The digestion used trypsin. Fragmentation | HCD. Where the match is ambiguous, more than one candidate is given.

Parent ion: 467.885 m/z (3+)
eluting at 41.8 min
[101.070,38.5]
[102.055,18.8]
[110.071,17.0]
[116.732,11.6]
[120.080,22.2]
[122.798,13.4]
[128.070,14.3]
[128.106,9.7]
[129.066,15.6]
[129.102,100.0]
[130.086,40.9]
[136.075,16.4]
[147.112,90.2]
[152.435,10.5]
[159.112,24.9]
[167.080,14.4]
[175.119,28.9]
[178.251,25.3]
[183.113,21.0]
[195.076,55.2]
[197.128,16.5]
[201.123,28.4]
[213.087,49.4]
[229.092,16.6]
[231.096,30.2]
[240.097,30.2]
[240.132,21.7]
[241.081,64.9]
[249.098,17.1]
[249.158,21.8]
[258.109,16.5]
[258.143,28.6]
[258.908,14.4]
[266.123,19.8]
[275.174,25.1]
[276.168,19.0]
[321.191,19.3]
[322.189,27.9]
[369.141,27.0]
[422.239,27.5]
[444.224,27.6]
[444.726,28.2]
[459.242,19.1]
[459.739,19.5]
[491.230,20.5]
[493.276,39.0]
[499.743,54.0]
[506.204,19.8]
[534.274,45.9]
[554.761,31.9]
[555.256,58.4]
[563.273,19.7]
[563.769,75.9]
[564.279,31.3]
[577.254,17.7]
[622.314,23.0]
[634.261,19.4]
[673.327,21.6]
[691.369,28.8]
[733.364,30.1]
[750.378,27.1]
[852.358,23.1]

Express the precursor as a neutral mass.
M = (m/z − 1.00728) × 3 = 1400.633 Da.

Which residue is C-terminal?
Lysine, K.

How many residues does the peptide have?
It has 11 residues.

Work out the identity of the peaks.
mz,ion
101.070,imm Q
102.055,a1
110.071,imm H
120.080,imm F
129.102,y1-H2O
130.086,y1-NH3
147.112,y1
231.096,a2
241.081,b2-H2O
258.143,y2-NH3
275.174,y2
369.141,b3-H2O
422.239,y3
444.224,y7^2
444.726,y7^2 M+1
493.276,y4
499.743,y8-NH3^2
563.273,y9-H2O^2
563.769,y9-NH3^2
622.314,y5
634.261,b5-H2O
750.378,y6

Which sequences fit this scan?
EEQQHQEAFQK (almost certain, 99%)